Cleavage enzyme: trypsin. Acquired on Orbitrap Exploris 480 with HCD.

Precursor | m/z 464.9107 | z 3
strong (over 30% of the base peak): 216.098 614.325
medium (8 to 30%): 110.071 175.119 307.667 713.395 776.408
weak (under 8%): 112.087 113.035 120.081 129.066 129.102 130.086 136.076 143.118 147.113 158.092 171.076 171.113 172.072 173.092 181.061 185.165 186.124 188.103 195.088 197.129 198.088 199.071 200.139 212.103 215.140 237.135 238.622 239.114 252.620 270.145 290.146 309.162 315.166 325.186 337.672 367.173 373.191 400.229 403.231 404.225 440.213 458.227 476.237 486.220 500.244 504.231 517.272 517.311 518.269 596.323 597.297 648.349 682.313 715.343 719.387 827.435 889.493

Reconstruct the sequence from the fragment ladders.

Taking the precursor at m/z 464.9107 with its charge of 3+, we get a neutral mass of 1391.710 Da.

y series | from C-terminus | start H2O + H+ (19.018):
y1 175.119: +156.101 = R
y3 404.225: +229.106 = a gap that may be Q + T (this step gives no order)
y4 517.311: +113.086 = L/I
y5 648.349: +131.038 = M
y6 719.387: +71.038 = A
y7 776.408: +57.021 = G
y8 889.493: +113.085 = L/I
The last y ion falls 503.22 short of MH+, which corresponds to residues left unassigned

The b ladder begins at 1.007 (a proton) and is read from the N-terminus:
b2 239.114: +238.107 = a gap that may be H + T (this step gives no order)
b3 367.173: +128.059 = Q
b4 504.231: +137.058 = H

Reading, N- to C-terminus: [238.107 Da]QHLGAML[229.106 Da]R (unresolved stretches are given as masses). L stands for leucine or isoleucine, which have the same mass.

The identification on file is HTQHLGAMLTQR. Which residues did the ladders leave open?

- HT: calculated 238.107, observed 238.107
- TQ: calculated 229.106, observed 229.106
Peptide mass: 1391.709 Da (calculated).

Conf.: 0.99
Fragment annotation: 175.119 y1, 404.225 y3, 517.311 y4, 648.349 y5, 719.387 y6, 776.408 y7, 889.493 y8, 239.114 b2, 367.173 b3, 504.231 b4, 252.620 b4(2+), 309.162 b5(2+), 337.672 b6(2+), 373.191 b7(2+), 158.092 y1-NH3, 486.220 b4-H2O, 476.237 a4, 110.071 imm(H), 112.087 imm(R-NH3)